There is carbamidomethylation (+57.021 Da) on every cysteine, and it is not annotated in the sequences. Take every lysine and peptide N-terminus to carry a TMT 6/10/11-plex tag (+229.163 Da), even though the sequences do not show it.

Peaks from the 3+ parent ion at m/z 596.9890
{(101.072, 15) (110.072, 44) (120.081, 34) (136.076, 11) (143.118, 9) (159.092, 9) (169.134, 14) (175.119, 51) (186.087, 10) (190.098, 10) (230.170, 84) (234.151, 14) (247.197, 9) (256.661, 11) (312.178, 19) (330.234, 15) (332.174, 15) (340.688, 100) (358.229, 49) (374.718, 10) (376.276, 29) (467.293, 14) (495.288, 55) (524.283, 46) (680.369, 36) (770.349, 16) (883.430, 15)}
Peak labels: 175.12 (y1), 524.28 (y4), 770.35 (y6), 883.43 (y7), 358.23 (b1), 495.29 (b2), 312.18 (b3++), 680.37 (b4), 340.69 (b4++), 332.17 (b4-NH3++), 330.23 (a1), 467.29 (a2), 186.09 (QG internal), 101.07 (imm. Q), 110.07 (imm. H), 120.08 (imm. F), 230.17 (cleaved tag)
Likeliest peptide: QHQGLLLMDTTFR
Probability correct: 99%
Modifications: only the fixed ones
Chemical formula: C76[13C]4H130N21[15N]O22S
Error: -5.8 ppm
Bonds covered: 8 of 12
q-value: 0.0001
Protein: Pyruvate carboxylase (pcxb, F1QYZ6)

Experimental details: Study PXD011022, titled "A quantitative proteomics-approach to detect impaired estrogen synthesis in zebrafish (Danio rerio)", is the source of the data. This sample is of Danio rerio origin. Tissue homogenized in urea/thiourea/CHAPS/TEAB; TCEP reduction, iodoacetamide alkylation, overnight trypsin digestion; TMT-6plex labelling and pooling; nanoLC gradient 5–95% acetonitrile, data-dependent acquisition on Q Exactive. Sample conditions: material: liver; time: 21 days exposure. Digestion enzyme: trypsin. The measurements were made on Q Exactive.